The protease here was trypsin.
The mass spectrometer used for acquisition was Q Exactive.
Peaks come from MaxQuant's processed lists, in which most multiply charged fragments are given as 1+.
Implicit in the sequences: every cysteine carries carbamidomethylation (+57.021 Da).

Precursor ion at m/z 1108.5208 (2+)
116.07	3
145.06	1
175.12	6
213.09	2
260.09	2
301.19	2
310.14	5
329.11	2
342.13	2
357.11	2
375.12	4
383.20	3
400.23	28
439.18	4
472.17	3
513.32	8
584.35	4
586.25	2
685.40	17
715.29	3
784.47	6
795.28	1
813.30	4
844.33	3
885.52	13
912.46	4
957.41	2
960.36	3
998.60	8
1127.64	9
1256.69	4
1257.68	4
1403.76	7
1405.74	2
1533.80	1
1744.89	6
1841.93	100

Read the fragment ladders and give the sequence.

The precursor m/z of 1108.5208 at charge 2+ translates to a neutral mass of 2215.027 Da.

In the y series, reading runs from the C-terminus and begins at water plus a proton (19.018):
y1 175.12: +156.10 = R
y3 400.23: +225.11 = a mass that would fit P + Q
y4 513.32: +113.09 = L/I
y5 584.35: +71.03 = A
y6 685.40: +101.05 = T
y7 784.47: +99.07 = V
y8 885.52: +101.05 = T
y9 998.60: +113.08 = L/I
y10 1127.64: +129.04 = E
y11 1256.69: +129.05 = E
y12 1403.76: +147.07 = F
y? 1744.89: +341.13 = residues not identified by this step
y? 1841.93: +97.04 = P
Last y ion to MH+: 374.10 = residues not identified by this step

b series, read from the N-terminus, beginning at a proton (1.007):
b2 145.06: +144.05 = a mass that would fit G + S
b3 260.09: +115.03 = D
b4 375.12: +115.03 = D
b5 472.17: +97.05 = P
b? 813.30: +341.13 = residues not identified by this step
b? 960.36: +147.06 = F

What the steps support is {144.05}DDP{341.13}FEELTVTAL{225.11}R; they leave the rest open. Any L could be I.

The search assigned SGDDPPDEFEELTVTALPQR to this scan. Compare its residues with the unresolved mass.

- SG: calculated 144.053, observed 144.05
- PDE: calculated 341.122, observed 341.13
- PQ: calculated 225.111, observed 225.11
Its calculated mass is 2215.028 Da, and the precursor gives 2215.027.

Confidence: 99%
Ions assigned:
- y16, 1841.93
- y3, 400.23
- y6, 685.40
- y8, 885.52
- y10, 1127.64
- y4, 513.32
- y9, 998.60
- y12, 1403.76
- y7, 784.47
- y15, 1744.89
- y1, 175.12
- int. DPP, 310.14
- y5, 584.35
- b4, 375.12
- y11, 1256.69
- b8, 813.30
- int. PPDE, 439.18
- y16-H2O²⁺, 912.46
- b5, 472.17
- y3-NH3, 383.20
- int. PPDEFE, 715.29
- b9, 960.36
- int. PPDEF, 586.25
- b3, 260.09
- b4-H2O, 357.11
- int. DP, 213.09
- int. PDE, 342.13
- b8-H2O, 795.28
- b2, 145.06